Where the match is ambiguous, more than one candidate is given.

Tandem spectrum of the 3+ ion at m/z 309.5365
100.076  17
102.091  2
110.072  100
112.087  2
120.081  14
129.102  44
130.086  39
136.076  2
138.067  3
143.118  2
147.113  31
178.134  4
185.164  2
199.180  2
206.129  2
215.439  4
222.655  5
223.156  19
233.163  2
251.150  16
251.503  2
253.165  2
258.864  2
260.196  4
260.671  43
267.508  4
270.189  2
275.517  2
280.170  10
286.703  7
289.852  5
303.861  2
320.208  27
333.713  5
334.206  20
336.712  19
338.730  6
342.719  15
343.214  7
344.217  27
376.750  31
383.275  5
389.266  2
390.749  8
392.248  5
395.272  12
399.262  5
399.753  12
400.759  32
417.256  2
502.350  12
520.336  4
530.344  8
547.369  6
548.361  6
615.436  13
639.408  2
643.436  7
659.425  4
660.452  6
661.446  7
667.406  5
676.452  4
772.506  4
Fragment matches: 110.072 -> imm H | 129.102 -> y1-18 | 260.671 -> b4^2 | 130.086 -> y1-17 | 147.113 -> y1 | 334.206 -> b5^2 | 223.156 -> a2 | 251.150 -> b2 | 120.081 -> imm F | 395.272 -> y6^2 | 530.344 -> internal LLRF | 390.749 -> b6^2 | 338.730 -> y5^2 | 383.275 -> internal LLR | 667.406 -> b5 | 520.336 -> b4 | 260.196 -> y2 | 772.506 -> y6-17 | 676.452 -> y5 | 659.425 -> y5-17 | 639.408 -> a5 | 112.087 -> imm R-17 | 303.861 -> parent-17^3
Candidate: HLLRFIK, almost certain, 99%
Modified residues: none
Molecular formula: C45H75N13O8
Monoisotopic mass: 925.5862 Da
Precursor error: +1.6 ppm
Explained intensity: 55%
Cleavages seen: 5 of 6

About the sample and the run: The origin of the sample is Mus musculus. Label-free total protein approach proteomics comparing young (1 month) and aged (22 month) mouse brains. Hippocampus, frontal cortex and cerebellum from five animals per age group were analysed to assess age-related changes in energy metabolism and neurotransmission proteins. Sample conditions: strain: C57BL/10J; extract: SDS lysate, MED FASP LysC and trypsin digest. Proteins were subjected to digestion with trypsin. Instrument: Q Exactive HF; fragmentation: HCD.